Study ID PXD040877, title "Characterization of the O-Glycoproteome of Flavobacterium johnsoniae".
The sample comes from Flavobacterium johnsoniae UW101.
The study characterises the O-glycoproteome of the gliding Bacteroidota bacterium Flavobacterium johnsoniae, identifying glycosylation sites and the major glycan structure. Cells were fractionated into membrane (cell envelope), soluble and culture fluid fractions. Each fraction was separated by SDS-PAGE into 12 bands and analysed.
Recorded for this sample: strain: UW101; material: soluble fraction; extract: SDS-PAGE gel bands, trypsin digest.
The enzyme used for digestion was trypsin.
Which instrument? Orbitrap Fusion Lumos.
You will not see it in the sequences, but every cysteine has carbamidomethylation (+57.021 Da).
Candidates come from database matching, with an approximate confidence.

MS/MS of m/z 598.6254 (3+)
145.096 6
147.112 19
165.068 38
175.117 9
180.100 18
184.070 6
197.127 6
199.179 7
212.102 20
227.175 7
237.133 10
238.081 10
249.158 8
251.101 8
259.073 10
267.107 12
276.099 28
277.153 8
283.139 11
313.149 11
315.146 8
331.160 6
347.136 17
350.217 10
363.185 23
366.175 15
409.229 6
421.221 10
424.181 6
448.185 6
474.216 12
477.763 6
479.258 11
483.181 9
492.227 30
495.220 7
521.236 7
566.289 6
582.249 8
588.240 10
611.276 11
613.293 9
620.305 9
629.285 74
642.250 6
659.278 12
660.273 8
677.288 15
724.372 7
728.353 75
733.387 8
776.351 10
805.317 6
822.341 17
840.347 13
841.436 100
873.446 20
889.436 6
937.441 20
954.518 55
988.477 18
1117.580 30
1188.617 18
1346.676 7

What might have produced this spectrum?
M(+15.99)QATGTAYIIVHESEK
Chance of being right: 0.99

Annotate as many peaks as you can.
{"147.112": "y1", "363.185": "y3", "492.227": "y4", "629.285": "y5", "315.146": "y5++", "728.353": "y6", "841.436": "y7", "421.221": "y7++", "954.518": "y8", "477.763": "y8++", "1117.580": "y9", "1188.617": "y10", "1346.676": "y12", "724.372": "y13++", "276.099": "b2", "347.136": "b3", "448.185": "b4", "677.288": "b7", "840.347": "b8", "474.216": "y4-H2O", "611.276": "y5-H2O", "212.102": "b2-CH4SO", "259.073": "b2-NH3", "283.139": "b3-CH4SO", "588.240": "b6-H2O", "613.293": "b7-CH4SO", "659.278": "b7-H2O", "776.351": "b8-CH4SO", "822.341": "b8-H2O", "889.436": "b9-CH4SO", "199.179": "int(II-CO)", "227.175": "int(II)", "237.133": "int(VH)", "249.158": "int(YI-CO)", "267.107": "int(HE)", "277.153": "int(YI)", "331.160": "int(ATGT)", "350.217": "int(IVH)", "366.175": "int(VHE)", "479.258": "int(IVHE)", "483.181": "int(HESE)"}
Probably mixed in: LM(+15.99)GM(+15.99)LVDCVK [z=2] - y4 521.236, y5 620.305, y6 733.387, y8 937.441